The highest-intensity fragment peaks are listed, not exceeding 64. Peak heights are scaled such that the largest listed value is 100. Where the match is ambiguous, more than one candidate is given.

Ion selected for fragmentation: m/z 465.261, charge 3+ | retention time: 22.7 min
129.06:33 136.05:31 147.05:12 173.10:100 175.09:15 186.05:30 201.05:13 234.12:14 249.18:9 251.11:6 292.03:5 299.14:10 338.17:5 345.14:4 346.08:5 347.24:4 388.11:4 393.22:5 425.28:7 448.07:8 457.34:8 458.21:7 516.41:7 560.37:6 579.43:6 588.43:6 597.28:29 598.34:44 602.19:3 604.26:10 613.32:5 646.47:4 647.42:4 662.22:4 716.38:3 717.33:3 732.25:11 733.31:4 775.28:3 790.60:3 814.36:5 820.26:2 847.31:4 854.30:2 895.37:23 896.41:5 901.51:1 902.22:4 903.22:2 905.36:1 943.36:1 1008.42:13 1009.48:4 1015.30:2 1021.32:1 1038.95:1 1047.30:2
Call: TVGQLYKEQLSK 0.99
Modifications: none
Monoisotopic mass: 1392.7613 Da
Share of listed intensity explained: 58%
Bonds covered: 7 of 11
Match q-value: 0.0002
Order not shown by the fragments: T1-V2, G3-Q4, E8-L10
Ion assignments: y1-H2O 129.06; Imm-Y 136.05; y1 147.05; a2 173.10; b2 201.05; y2 234.12; y7 3+ 299.14; y7 2+ 448.07; y10 2+ 597.28; y5 604.26; b6 662.22; y6 732.25; y6 isotope 733.31; y7 895.37; y7 isotope 896.41; y8 1008.42; y8 isotope 1009.48

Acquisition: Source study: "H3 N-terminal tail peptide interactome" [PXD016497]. The material is from Xenopus laevis. Sample details: material: egg extract; extract: biotinylated H3.3 N-terminal tail peptide pull-down, streptavidin beads. Protease: trypsin. Setup: Orbitrap Fusion, HCD. The fragment scans are low resolution (about ±0.5 m/z).